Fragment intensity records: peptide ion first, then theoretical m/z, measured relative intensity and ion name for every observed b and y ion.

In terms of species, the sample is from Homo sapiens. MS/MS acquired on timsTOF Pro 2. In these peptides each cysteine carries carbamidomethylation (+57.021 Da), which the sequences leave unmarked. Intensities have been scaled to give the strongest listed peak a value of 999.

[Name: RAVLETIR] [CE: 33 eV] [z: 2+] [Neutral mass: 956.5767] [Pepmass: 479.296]
|Ion m/z|I(rel)|ion|
|:-:|:-:|:-:|
|327.214|640|b3|
|389.251|192|y3|
|440.298|83|b4|
|518.293|327|y4|
|569.341|999|b5|
|631.377|468|y5|
|670.388|839|b6|
|730.446|890|y6|
|783.472|230|b7|
|801.483|423|y7|

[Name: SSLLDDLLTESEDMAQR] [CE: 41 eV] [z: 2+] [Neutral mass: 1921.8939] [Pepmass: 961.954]
|Ion m/z|I(rel)|ion|
|:-:|:-:|:-:|
|288.155|340|b3|
|303.178|163|y2|
|374.215|212|y3|
|401.239|136|b4|
|505.255|293|y4|
|516.266|200|b5|
|620.282|299|y5|
|631.293|351|b6|
|744.377|453|b7|
|749.325|183|y6|
|836.357|508|y7|
|857.461|290|b8|
|958.509|502|b9|
|965.399|761|y8|
|1066.447|999|y9|
|1087.552|26|b10|
|1174.584|29|b11|
|1179.531|401|y10|
|1292.615|52|y11|
|1303.626|206|b12|
|1407.642|180|y12|
|1418.653|35|b13|
|1522.669|113|y13|
|1635.753|128|y14|

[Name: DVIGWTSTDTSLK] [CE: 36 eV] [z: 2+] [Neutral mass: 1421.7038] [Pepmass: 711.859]
|Ion m/z|I(rel)|ion|
|:-:|:-:|:-:|
|448.277|263|y4|
|664.351|545|y6|
|751.383|999|y7|
|852.431|445|y8|
|1095.532|454|y10|

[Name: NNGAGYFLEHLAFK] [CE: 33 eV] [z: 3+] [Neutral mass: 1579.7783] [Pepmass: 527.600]
|Ion m/z|I(rel)|ion|
|:-:|:-:|:-:|
|286.115|316|b3|
|294.181|724|y2|
|365.218|550|y3|
|429.248|979|y7 2+|
|478.302|642|y4|
|502.782|999|y8 2+|
|615.361|866|y5|
|744.404|530|y6|
|857.488|398|y7|
|1004.556|805|y8|

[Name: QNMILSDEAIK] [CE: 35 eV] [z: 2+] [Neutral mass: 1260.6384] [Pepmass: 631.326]
|Ion m/z|I(rel)|ion|
|:-:|:-:|:-:|
|243.109|799|b2|
|260.197|496|y2|
|331.234|541|y3|
|374.149|180|b3|
|460.277|290|y4|
|487.233|142|b4|
|575.304|277|y5|
|600.317|303|b5|
|662.336|580|y6|
|775.420|999|y7|
|888.504|354|y8|
|1019.544|451|y9|
|1115.540|374|b10|
|1133.587|309|y10|

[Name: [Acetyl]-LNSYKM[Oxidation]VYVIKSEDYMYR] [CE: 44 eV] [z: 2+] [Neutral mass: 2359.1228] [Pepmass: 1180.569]
|Ion m/z|I(rel)|ion|
|:-:|:-:|:-:|
|963.388|894|y7|
|1057.502|999|b8|
|1091.483|802|y8|
|1156.571|631|b9|
|1204.567|131|y9|
|1269.655|986|b10|
|1303.635|434|y10|
|1397.750|552|b11|